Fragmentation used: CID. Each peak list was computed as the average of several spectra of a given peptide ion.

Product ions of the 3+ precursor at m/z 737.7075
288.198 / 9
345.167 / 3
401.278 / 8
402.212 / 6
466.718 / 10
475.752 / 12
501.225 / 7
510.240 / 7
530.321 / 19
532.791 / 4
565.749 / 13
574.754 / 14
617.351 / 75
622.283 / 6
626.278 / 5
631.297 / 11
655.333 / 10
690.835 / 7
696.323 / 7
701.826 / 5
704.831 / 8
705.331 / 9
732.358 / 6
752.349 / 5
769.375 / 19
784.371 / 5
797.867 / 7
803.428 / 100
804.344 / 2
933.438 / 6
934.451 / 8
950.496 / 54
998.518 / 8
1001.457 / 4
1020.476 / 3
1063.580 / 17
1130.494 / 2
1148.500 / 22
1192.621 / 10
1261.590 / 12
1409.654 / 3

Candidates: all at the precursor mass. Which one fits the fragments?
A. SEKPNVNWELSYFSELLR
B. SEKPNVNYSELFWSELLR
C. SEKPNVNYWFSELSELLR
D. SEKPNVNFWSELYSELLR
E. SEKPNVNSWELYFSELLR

It's B: SEKPNVNYSELFWSELLR. Matched ions (b and y): 8 for A, 21 for B, 9 for C, 8 for D and 8 for E.

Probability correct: 0.99
Peaks accounted for: 288.198 -> y2, 345.167 -> b3, 401.278 -> y3, 402.212 -> y6++, 466.718 -> b8++, 475.752 -> y7++, 501.225 -> b9-H2O++, 510.240 -> b9++, 530.321 -> y4, 565.749 -> b10-H2O++, 574.754 -> b10++, 617.351 -> y5, 622.283 -> b11-H2O++, 631.297 -> b11++, 655.333 -> b6, 696.323 -> b12-NH3++, 704.831 -> b12++, 705.331 -> b12++ isotope, 752.349 -> b7-NH3, 769.375 -> b7, 797.867 -> b13++, 803.428 -> y6, 950.496 -> y7, 1001.457 -> b9-H2O, 1063.580 -> y8, 1130.494 -> b10-H2O, 1148.500 -> b10, 1192.621 -> y9, 1261.590 -> b11